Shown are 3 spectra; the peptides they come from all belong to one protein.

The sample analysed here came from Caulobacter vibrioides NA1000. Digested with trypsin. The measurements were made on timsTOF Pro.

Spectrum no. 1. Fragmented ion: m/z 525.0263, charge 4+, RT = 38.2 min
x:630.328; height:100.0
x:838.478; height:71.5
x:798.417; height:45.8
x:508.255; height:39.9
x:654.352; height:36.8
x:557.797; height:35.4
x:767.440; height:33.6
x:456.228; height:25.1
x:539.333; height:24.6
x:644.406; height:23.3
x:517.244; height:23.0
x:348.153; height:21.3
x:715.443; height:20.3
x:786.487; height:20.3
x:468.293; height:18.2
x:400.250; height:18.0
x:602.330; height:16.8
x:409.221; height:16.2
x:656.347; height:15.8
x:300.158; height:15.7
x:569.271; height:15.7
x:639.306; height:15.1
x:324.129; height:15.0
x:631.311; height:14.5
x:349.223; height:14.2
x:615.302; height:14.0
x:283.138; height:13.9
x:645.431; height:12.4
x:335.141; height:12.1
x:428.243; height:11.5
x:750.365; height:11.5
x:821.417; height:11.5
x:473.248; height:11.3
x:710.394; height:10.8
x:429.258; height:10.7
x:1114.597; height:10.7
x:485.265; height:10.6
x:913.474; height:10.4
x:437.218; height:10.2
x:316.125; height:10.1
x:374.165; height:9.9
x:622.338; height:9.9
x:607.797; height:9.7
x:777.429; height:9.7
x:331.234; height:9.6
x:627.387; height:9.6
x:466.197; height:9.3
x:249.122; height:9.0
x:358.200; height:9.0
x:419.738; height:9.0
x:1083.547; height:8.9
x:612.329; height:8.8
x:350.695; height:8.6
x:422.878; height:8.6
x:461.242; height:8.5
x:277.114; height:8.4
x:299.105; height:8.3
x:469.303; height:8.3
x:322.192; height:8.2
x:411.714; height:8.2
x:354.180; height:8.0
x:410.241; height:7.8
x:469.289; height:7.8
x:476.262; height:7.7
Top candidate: AMKGELPANAFEALDAHIAK
Reliability: 99%
Peak annotations:
331.234 → y_3
468.293 → y_4
539.333 → y_5
654.352 → y_6
767.440 → y_7
838.478 → y_8
419.738 → y_8^2
1114.597 → y_10
557.797 → y_10^2
517.244 → b_5
630.328 → b_6
798.417 → b_8
602.330 → a_6
283.138 → internal PAN
300.158 → internal GEL
324.129 → internal DAH
348.153 → internal AFE
354.180 → internal PANA
461.242 → internal FEAL

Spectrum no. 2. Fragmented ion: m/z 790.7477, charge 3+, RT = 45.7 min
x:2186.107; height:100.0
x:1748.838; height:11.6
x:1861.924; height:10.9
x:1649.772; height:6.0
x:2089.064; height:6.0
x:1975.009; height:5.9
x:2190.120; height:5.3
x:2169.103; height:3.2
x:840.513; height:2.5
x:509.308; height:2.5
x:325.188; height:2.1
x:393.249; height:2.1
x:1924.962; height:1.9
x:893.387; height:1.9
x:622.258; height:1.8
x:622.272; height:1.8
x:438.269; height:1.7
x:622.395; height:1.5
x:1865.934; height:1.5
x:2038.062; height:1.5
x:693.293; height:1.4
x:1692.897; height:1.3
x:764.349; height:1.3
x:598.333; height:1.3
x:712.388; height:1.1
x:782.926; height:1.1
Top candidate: AIPNLLVFRPADAVEAAEC[+57.0215]WK
Reliability: 99%
Peak annotations:
622.272 → y_4
693.293 → y_5
764.349 → y_6
893.387 → y_7
1649.772 → y_14
1748.838 → y_15
1861.924 → y_16
1975.009 → y_17
2089.064 → y_18
2186.107 → y_19
509.308 → b_5
622.395 → b_6
2038.062 → b_19
2169.103 → y_19-NH3
325.188 → internal IPN
438.269 → internal IPNL

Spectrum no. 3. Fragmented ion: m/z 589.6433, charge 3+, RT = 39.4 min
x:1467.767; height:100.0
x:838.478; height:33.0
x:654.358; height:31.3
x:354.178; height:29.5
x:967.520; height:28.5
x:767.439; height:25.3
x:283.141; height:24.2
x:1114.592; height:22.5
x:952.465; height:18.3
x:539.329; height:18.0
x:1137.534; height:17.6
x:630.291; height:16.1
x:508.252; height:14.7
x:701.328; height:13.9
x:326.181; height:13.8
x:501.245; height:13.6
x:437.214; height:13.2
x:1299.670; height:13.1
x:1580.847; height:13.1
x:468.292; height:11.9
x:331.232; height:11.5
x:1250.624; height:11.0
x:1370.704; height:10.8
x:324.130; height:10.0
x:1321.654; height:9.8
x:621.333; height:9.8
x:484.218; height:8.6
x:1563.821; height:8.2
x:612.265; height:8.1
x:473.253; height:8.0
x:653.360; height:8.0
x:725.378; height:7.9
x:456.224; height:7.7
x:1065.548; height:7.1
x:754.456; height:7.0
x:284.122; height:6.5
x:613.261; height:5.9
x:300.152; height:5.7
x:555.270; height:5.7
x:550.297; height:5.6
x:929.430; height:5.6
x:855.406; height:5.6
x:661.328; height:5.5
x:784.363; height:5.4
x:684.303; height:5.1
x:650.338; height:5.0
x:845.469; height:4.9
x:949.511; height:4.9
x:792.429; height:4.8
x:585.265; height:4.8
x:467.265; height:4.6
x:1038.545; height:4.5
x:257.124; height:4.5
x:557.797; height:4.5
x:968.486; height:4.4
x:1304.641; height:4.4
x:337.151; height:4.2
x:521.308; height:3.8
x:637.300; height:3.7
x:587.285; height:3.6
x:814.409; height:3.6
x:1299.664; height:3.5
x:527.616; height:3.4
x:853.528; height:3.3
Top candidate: GELPANAFEALDAHIAK
Reliability: 99%
Peak annotations:
331.232 → y_3
468.292 → y_4
539.329 → y_5
654.358 → y_6
767.439 → y_7
838.478 → y_8
967.520 → y_9
1114.592 → y_10
557.797 → y_10^2
1299.670 → y_12
650.338 → y_12^2
1370.704 → y_13
1467.767 → y_14
1580.847 → y_15
527.616 → y_15^3
300.152 → b_3
929.430 → b_9
949.511 → y_9-H2O
725.378 → y_14-H2O^2
1563.821 → y_15-NH3
257.124 → internal ANA
283.141 → internal PAN
324.130 → internal DAH
354.178 → internal PANA
437.214 → internal LDAH
501.245 → internal PANAF
630.291 → internal PANAFE

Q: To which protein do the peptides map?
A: Transketolase (CCNA_03735, A0A0H3CFS6).

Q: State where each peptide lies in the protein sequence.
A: AMKGELPANAFEALDAHIAK (321-340), GELPANAFEALDAHIAK (324-340), AIPNLLVFRPADAVEAAECWK (478-498).

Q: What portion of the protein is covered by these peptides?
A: Covered residues: 41/653 (6%).